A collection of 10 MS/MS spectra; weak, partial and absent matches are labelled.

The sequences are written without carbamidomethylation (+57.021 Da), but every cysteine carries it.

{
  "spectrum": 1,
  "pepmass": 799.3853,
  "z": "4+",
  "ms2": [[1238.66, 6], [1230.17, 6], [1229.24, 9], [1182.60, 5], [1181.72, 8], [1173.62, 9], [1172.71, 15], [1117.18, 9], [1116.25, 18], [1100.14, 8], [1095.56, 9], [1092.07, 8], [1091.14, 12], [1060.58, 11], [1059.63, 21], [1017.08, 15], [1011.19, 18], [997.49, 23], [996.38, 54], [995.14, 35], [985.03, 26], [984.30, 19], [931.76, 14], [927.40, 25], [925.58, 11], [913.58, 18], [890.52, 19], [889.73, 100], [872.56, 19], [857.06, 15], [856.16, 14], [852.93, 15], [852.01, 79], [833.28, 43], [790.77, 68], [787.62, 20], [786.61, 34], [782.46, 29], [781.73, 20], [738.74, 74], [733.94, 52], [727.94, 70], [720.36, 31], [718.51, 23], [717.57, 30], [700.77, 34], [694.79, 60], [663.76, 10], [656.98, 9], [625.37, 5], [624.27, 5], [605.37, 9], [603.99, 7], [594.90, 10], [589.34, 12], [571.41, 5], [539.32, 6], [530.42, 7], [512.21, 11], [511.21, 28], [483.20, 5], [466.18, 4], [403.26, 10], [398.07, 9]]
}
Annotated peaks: {"403.26": "y3", "589.34": "y5", "720.36": "y6", "833.28": "y7", "996.38": "y8", "1095.56": "y9", "605.37": "y10++", "856.16": "y14++", "913.58": "y15++", "995.14": "y16++", "663.76": "y16+++", "1059.63": "y17++", "1116.25": "y18++", "852.01": "y21+++", "889.73": "y22+++", "603.99": "b11++", "700.77": "b18+++", "1100.14": "b19++", "1181.72": "b20++", "398.07": "b4-H2O", "624.27": "b6-H2O", "1091.14": "b19-H2O++", "984.30": "y25+++ or b17-H2O++", "997.49": "y8 isotope"}
Leading candidate: EDGNILGHKLEYNYN[Deamidated]SHNVYIMADKQK, probability 0.45; alternatively EDGNILGHKLEYN[Deamidated]YNSHNVYIMADKQK, probability 0.40; alternatively EDGNILGHKLEYNYNSHN[Deamidated]VYIMADKQK, probability 0.10
Positional isomers that this scan does not fully resolve.
Protein's organism: Aequorea victoria

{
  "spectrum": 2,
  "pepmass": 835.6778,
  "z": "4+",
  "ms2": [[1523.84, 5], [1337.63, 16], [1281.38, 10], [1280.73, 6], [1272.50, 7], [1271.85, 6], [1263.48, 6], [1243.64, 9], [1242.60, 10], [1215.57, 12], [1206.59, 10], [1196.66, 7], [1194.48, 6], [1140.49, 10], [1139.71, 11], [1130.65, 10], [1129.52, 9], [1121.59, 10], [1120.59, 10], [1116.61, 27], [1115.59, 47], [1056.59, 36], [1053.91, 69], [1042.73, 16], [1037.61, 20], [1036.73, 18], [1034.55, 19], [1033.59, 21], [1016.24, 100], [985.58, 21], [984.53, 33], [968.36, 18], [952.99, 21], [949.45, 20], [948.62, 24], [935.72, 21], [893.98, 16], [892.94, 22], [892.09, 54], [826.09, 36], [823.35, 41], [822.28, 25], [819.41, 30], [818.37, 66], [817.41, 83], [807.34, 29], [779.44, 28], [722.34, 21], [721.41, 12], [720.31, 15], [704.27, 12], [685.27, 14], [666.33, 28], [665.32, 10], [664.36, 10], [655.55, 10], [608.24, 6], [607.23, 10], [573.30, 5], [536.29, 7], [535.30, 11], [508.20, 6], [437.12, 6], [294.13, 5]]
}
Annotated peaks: {"294.13": "y2", "535.30": "y4", "666.33": "y5", "779.44": "y6", "664.36": "y11++", "722.34": "y18+++", "1196.66": "y20++", "1056.59": "y27+++", "948.62": "b9", "817.41": "b15++", "1130.65": "b20++", "1281.38": "b23++", "1337.63": "b24++", "1523.84": "b27++", "1215.57": "b22-H2O++", "720.31": "a7", "1033.59": "a10"}
Leading candidate: TAFDEAIAELDTLNEESYK[Label:2H(4)]DSTLIMQLLR[Label:13C(6)], probability 0.90
Share of listed intensity explained: 26%
Protein's organism: Homo sapiens

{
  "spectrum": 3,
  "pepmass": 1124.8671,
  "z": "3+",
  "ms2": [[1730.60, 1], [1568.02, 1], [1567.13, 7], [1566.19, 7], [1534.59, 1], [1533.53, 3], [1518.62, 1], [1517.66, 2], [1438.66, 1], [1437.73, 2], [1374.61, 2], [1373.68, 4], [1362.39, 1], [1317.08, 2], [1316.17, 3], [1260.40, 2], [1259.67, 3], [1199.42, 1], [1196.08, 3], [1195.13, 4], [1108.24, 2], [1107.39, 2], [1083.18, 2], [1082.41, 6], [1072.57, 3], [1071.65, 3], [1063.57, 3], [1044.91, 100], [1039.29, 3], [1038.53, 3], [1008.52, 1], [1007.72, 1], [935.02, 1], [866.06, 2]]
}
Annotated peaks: {"1071.65": "y9", "1195.13": "y21++", "1259.67": "y22++", "1316.17": "y23++", "1437.73": "y25++", "1566.19": "y27++", "1044.91": "y27+++", "1082.41": "y28+++"}
Leading candidate: AGLPCQDLEFVQFHPTGIYGAGCLITEGCR[Label:13C(6)], probability 0.90
Share of listed intensity explained: 69%
Protein's organism: Homo sapiens

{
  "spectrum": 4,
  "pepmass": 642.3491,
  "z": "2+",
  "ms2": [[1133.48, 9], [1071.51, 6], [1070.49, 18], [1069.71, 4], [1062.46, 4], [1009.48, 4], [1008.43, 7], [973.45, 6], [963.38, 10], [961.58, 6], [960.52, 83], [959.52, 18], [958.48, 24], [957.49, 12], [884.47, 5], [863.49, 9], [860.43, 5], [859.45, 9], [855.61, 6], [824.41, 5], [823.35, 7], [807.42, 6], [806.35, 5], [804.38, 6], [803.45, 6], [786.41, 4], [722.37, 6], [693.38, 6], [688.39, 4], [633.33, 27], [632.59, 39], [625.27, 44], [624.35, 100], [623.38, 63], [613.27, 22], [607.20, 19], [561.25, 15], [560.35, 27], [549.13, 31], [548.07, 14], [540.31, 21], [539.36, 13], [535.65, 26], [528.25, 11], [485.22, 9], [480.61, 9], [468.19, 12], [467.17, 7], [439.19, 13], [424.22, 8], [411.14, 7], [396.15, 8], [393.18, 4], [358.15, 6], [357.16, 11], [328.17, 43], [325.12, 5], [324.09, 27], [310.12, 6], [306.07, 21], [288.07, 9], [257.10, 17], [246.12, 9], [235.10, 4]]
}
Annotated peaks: {"693.38": "y7", "806.35": "y8", "863.49": "y9", "960.52": "y10", "549.13": "y11++", "324.09": "b3", "963.38": "b10", "1062.46": "b11", "1133.48": "b12", "306.07": "b3-H2O", "393.18": "a4", "633.33": "parent-H2O++", "961.58": "y10 isotope"}
Leading candidate: GEHPGLSIGDVAK[Label:2H(4)], probability 0.99
Share of listed intensity explained: 24%

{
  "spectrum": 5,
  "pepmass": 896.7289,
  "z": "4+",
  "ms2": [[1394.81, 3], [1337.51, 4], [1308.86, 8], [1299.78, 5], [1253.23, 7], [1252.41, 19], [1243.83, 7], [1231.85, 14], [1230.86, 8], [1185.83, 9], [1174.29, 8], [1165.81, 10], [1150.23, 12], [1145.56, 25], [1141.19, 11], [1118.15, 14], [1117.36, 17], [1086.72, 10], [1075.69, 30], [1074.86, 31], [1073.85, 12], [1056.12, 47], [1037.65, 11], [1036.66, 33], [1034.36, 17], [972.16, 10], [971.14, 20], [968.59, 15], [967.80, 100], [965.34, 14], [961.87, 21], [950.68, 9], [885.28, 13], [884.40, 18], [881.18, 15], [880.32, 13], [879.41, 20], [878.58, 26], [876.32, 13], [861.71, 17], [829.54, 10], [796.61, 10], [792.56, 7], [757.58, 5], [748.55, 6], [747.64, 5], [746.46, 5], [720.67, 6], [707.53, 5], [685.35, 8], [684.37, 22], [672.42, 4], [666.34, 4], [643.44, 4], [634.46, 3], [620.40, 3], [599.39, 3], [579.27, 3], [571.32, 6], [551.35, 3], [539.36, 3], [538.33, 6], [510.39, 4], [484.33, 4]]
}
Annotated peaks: {"484.33": "y4", "571.32": "y5", "684.37": "y6", "950.68": "y18++", "1036.66": "y20++", "1150.23": "y22++", "1185.83": "y23++", "746.46": "b7", "551.35": "b10++", "643.44": "b12++", "707.53": "b13++", "1252.41": "b24++", "1308.86": "b25++", "1337.51": "b26++", "967.80": "b28+++", "1034.36": "b30+++", "1145.56": "b33+++", "666.34": "y6-H2O", "1141.19": "y22-H2O++", "1299.78": "b25-H2O++", "685.35": "y6 isotope"}
Leading candidate: QSK[Label:2H(4)]PVTTPEEIAQVATISANGDK[Label:2H(4)]EIGNIISDAM[Oxidation]K[Label:2H(4)], probability 0.99
Share of listed intensity explained: 37%
Protein's organism: Homo sapiens

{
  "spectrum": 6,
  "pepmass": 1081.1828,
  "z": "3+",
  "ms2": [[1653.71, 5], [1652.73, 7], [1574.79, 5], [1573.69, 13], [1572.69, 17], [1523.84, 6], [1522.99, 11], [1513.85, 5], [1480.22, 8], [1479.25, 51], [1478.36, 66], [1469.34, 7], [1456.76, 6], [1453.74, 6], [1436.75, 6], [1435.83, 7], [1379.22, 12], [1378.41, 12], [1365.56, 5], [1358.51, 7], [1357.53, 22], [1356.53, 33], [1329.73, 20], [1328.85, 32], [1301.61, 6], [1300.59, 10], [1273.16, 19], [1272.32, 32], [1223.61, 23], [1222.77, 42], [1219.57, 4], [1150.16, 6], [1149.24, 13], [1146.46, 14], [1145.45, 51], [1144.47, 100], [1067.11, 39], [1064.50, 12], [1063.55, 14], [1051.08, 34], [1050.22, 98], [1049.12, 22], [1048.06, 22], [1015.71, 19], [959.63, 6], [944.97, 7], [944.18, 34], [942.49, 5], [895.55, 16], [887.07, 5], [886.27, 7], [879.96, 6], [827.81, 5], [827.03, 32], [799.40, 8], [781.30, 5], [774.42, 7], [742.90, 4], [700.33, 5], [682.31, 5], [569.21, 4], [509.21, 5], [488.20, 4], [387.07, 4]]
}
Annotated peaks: {"774.42": "y6", "1144.47": "y10", "1356.53": "y12", "742.90": "y13++", "1652.73": "y15", "827.03": "y15++", "895.55": "y16++", "1272.32": "y21++", "1378.41": "y23++", "387.07": "b4", "1572.69": "y27++ or b13-NH3", "1145.45": "y10 isotope", "1357.53": "y12 isotope", "1653.71": "y15 isotope"}
Leading candidate: PSSDVLVFDYTK[Succinyl]HPAKPDPSGECNPDLR, probability 0.40

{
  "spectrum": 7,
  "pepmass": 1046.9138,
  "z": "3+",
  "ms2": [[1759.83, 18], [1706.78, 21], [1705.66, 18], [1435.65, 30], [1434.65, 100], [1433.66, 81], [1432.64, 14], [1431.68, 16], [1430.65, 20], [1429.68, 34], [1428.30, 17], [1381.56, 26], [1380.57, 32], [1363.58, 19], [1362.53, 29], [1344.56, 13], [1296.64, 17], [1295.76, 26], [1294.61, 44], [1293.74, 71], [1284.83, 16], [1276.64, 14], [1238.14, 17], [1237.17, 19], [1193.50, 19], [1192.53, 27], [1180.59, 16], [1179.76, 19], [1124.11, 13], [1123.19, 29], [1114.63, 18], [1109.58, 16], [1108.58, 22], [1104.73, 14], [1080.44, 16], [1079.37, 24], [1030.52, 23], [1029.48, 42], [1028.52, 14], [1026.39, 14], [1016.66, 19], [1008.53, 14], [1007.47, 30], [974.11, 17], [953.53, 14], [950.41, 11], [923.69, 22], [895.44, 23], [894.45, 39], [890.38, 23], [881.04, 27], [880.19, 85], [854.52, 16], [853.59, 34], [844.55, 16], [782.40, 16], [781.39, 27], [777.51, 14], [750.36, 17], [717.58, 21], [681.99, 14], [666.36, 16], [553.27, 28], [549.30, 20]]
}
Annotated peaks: {"553.27": "y5", "666.36": "y6", "781.39": "y7", "894.45": "y8", "1007.47": "y9", "1108.58": "y10", "1433.66": "y13", "880.19": "y16++", "923.69": "y17++", "974.11": "y18++", "750.36": "b7", "950.41": "b9", "1079.37": "b10", "1192.53": "b11", "1380.57": "b13", "853.59": "b16++", "1123.19": "b21++", "1179.76": "b22++", "1237.17": "b23++", "1293.74": "b24++", "844.55": "b16-H2O++", "1284.83": "b24-H2O++", "782.40": "y7 isotope", "895.44": "y8 isotope", "1008.53": "y9 isotope", "1080.44": "b10 isotope", "1109.58": "y10 isotope", "1193.50": "b11 isotope", "1381.56": "b13 isotope"}
Leading candidate: GISHELISLEITSPEVPDLTIIDLPGITR[Label:13C(6)15N(4)], probability 0.90
Share of listed intensity explained: 51%
Protein's organism: Homo sapiens

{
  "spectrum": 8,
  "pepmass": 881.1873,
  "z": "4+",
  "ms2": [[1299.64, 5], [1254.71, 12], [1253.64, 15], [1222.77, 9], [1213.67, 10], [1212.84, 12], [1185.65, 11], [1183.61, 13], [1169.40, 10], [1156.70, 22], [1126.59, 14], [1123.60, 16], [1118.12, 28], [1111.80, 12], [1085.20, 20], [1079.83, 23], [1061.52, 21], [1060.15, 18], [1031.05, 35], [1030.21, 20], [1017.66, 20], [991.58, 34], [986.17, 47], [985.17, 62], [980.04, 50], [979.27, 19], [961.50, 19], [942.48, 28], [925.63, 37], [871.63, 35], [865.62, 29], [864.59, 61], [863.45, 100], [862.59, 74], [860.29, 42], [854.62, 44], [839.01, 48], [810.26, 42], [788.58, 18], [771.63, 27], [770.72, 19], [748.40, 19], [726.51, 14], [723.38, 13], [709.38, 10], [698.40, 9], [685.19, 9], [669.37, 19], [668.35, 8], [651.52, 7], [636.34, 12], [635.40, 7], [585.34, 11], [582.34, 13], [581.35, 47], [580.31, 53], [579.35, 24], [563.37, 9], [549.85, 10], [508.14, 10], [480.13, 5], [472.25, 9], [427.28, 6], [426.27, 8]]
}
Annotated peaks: {"472.25": "y4", "585.34": "y5", "748.40": "y6", "961.50": "y8", "1185.65": "y10", "1299.64": "y11", "991.58": "y16++", "1156.70": "y19++", "985.17": "y25+++", "1079.83": "y27+++", "1118.12": "y28+++", "698.40": "b6", "1169.40": "b20++", "1212.84": "b21++", "854.62": "b22+++", "925.63": "b24+++", "980.04": "b25+++", "1017.66": "b26+++", "1061.52": "b27+++", "1085.20": "b28+++"}
Leading candidate: GIDFK[Label:13C(6)15N(2)]EDGNILGHK[Label:13C(6)15N(2)]LEYNYNSHNVYIMADK[Label:13C(6)15N(2)], probability 0.99
Share of listed intensity explained: 31%
Protein's organism: Aequorea victoria

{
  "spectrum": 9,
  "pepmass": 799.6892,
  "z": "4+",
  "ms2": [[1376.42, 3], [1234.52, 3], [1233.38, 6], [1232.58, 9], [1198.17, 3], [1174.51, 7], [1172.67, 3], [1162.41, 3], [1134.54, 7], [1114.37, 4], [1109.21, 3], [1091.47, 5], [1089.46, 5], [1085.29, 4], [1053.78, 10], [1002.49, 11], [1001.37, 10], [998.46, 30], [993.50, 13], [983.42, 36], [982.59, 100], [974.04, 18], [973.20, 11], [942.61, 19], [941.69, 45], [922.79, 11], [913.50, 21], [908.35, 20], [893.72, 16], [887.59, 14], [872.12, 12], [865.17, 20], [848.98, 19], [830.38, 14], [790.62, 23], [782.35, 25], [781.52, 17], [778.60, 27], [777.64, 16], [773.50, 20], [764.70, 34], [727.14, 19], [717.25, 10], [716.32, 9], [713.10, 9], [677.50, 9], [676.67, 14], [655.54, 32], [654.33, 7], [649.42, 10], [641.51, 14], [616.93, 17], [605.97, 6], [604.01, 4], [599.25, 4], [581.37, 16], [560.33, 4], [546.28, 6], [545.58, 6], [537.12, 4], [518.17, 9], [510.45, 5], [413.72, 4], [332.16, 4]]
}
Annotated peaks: {"605.97": "y13++", "641.51": "y14++", "848.98": "y19++", "982.59": "y22++", "655.54": "y22+++", "1053.78": "y24++", "1089.46": "y25++", "893.72": "y30+++", "332.16": "b3", "518.17": "b5", "773.50": "b8", "1232.58": "b13", "872.12": "b19++", "922.79": "b20++", "1001.37": "b10-H2O", "913.50": "b20-H2O++", "993.50": "b22++ or y33+++", "1233.38": "b13 isotope"}
Leading candidate: AFLADPSAFVAAAPVAAATTAAPAAAAAPAK[Label:13C(6)15N(2)]VEAK[Label:13C(6)15N(2)], probability 0.90
Share of listed intensity explained: 35%
Protein's organism: Homo sapiens

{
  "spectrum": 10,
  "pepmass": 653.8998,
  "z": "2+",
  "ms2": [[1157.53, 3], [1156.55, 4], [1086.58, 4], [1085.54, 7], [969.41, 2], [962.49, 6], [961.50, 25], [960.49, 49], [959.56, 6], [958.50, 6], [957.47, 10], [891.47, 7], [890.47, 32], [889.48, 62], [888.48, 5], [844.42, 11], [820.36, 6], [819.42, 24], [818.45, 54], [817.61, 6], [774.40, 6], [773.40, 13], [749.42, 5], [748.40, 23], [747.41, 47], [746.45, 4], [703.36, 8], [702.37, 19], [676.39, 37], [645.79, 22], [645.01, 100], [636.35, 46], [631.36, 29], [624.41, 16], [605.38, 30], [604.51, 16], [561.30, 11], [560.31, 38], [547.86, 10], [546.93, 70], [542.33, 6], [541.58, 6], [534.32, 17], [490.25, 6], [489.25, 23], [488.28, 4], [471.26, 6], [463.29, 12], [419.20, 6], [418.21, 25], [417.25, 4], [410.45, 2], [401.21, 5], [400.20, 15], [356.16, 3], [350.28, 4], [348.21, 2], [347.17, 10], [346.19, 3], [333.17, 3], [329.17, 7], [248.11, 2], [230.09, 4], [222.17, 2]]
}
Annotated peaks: {"222.17": "y2", "350.28": "y3", "463.29": "y4", "534.32": "y5", "605.38": "y6", "676.39": "y7", "747.41": "y8", "818.45": "y9", "889.48": "y10", "960.49": "y11", "546.93": "y12++", "604.51": "y13++", "347.17": "b3", "418.21": "b4", "489.25": "b5", "560.31": "b6", "631.36": "b7", "702.37": "b8", "773.40": "b9", "844.42": "b10", "957.47": "b11", "1085.54": "b12", "1156.55": "b13", "333.17": "y3-NH3", "329.17": "b3-H2O", "400.20": "b4-H2O", "471.26": "b5-H2O", "645.01": "parent-H2O++", "419.20": "b4 isotope", "490.25": "b5 isotope", "561.30": "b6 isotope", "703.36": "b8 isotope", "748.40": "y8 isotope", "774.40": "b9 isotope", "819.42": "y9 isotope", "890.47": "y10 isotope", "958.50": "b11 isotope", "961.50": "y11 isotope", "1086.58": "b12 isotope", "1157.53": "b13 isotope"}
Leading candidate: VDK[Label:2H(4)]AAAAAAALQAK[Label:2H(4)], probability 0.99
Share of listed intensity explained: 83%
Protein's organism: Homo sapiens

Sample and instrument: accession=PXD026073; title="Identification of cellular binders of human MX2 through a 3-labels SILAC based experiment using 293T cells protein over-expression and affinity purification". The origin of the sample is Homo sapiens. The protease here was trypsin. Spectra were acquired on LTQ Orbitrap Velos. Fragment tolerance: 0.5 m/z.